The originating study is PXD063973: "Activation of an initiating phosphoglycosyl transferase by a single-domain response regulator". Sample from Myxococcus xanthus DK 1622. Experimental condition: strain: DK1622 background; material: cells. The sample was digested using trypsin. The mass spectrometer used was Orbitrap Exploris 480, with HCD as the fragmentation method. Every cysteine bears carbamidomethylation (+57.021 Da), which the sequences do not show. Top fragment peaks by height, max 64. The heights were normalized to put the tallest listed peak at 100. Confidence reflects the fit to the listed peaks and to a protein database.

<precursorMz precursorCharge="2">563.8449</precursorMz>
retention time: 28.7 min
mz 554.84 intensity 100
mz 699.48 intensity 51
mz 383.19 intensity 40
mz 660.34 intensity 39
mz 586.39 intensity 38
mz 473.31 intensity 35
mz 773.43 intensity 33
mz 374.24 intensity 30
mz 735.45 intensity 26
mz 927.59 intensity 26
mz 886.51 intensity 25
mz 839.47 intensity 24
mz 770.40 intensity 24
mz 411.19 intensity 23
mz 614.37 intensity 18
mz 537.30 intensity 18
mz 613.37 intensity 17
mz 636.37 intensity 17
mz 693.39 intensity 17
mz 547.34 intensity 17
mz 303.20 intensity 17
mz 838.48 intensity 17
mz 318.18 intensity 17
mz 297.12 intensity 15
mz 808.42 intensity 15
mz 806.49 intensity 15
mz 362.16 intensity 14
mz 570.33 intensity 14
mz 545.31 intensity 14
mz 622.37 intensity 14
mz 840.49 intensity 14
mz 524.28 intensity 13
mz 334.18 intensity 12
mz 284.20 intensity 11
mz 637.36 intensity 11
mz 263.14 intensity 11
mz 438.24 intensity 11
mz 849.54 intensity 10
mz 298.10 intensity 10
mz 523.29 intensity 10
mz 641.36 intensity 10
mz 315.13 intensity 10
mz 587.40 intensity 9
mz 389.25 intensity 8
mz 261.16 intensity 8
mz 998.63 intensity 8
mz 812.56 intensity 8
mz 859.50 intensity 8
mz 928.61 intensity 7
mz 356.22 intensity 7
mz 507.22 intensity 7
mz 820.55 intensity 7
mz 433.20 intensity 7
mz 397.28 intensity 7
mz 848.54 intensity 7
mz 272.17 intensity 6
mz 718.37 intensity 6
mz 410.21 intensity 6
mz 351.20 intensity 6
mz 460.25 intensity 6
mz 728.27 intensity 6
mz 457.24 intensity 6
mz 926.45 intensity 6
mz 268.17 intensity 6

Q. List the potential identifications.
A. {"QADILIVAVGK": "high, 99%"}

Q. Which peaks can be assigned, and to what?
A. 303.20 -> y3 | 374.24 -> y4 | 473.31 -> y5 | 586.39 -> y6 | 699.48 -> y7 | 812.56 -> y8 | 927.59 -> y9 | 998.63 -> y10 | 315.13 -> b3 | 297.12 -> b3-H2O | 298.10 -> b3-NH3 | 410.21 -> b4-H2O | 411.19 -> b4-NH3 | 523.29 -> b5-H2O | 524.28 -> b5-NH3 | 636.37 -> b6-H2O | 637.36 -> b6-NH3 | 735.45 -> b7-H2O | 806.49 -> b8-H2O | 554.84 -> precursor-H2O 2+ | 284.20 -> internal IVA | 397.28 -> internal LIVA

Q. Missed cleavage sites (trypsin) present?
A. Missed cleavages: none.

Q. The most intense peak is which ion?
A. The peak at m/z 554.84 is the ion precursor-H2O 2+, which here means the whole peptide after loss of water.

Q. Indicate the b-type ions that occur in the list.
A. b3.